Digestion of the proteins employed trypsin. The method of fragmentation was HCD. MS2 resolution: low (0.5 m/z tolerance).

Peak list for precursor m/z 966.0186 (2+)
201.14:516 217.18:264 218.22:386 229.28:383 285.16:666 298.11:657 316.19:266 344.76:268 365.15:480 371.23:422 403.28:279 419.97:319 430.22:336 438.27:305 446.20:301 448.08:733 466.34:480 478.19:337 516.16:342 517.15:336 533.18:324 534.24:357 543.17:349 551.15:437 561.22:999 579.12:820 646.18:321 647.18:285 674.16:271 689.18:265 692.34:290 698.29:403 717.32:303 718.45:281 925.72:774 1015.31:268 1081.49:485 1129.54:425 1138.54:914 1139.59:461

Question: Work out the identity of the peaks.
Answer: 218.22 = y2, 365.15 = y3, 478.19 = y4, 698.29 = y6, 1081.49 = y11, 1138.54 = y12, 579.12 = b6, 692.34 = b7, 448.08 = b5-H2O, 561.22 = b6-H2O, 674.16 = b7-H2O, 1139.59 = y12 isotope

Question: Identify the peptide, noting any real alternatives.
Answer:
#1 SGGTYLITGGVGGLGYLFAK (99%)

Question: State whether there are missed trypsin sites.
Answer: None.

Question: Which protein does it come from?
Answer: Polyketide synthase PksM (pksM, P40872), residues 3143 to 3162.

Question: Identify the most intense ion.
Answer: Peak m/z 561.22 -> b6-H2O: the first 6 residues (SGGTYL), charge 1+ after loss of water.